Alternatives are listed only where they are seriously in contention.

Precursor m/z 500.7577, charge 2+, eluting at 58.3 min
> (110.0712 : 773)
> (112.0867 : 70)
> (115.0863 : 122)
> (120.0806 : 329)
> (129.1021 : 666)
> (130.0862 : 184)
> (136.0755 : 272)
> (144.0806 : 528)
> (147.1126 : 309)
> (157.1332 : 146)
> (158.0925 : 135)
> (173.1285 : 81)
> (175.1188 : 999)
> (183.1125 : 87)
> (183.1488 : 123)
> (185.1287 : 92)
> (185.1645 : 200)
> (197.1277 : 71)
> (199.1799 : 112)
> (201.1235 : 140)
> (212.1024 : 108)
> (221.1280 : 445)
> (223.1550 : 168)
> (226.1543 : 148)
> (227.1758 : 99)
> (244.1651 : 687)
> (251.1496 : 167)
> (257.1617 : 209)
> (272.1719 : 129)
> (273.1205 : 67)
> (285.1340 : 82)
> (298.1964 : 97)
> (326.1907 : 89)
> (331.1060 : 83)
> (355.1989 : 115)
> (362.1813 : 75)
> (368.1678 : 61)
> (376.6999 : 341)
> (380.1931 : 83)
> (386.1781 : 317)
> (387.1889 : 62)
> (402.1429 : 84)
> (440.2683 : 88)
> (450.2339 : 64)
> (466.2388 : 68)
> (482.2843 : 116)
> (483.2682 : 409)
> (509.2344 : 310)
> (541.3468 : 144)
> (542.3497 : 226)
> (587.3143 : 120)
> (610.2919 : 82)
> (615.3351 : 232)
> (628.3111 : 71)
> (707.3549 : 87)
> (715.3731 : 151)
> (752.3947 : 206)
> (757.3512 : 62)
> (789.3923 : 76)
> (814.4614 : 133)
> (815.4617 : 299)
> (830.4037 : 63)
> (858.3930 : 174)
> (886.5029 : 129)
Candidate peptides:
1. TFHIEEPK [99%]
PTMs: none; Elemental formula: C46H69N11O14; Calculated mass: 999.5025 Da; Mass error: -1.7 ppm; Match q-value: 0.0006; Organism: Mus musculus; Measured neutral mass: 999.501 Da
Peak identities:
110.07 → imm. H
120.08 → imm. F
129.10 → y(1)-H2O
130.09 → y(1)-NH3
147.11 → y(1)
221.13 → a(2)
226.15 → y(2)-H2O
244.17 → y(2)
355.20 → y(3)-H2O
362.18 → int. HIE-H2O
368.17 → b(3)-H2O
376.70 → y(6)++
380.19 → int. HIE
386.18 → b(3)
450.23 → y(7)++
509.23 → int. HIEE
610.29 → b(5)-H2O
615.34 → y(5)
628.31 → b(5)
752.39 → y(6)
757.35 → b(6)

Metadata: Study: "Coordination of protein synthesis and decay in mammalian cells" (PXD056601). Sampled organism(s): Mus musculus. Peptides were generated by digestion with trypsin. Spectra from Orbitrap Exploris 480, fragmentation method HCD.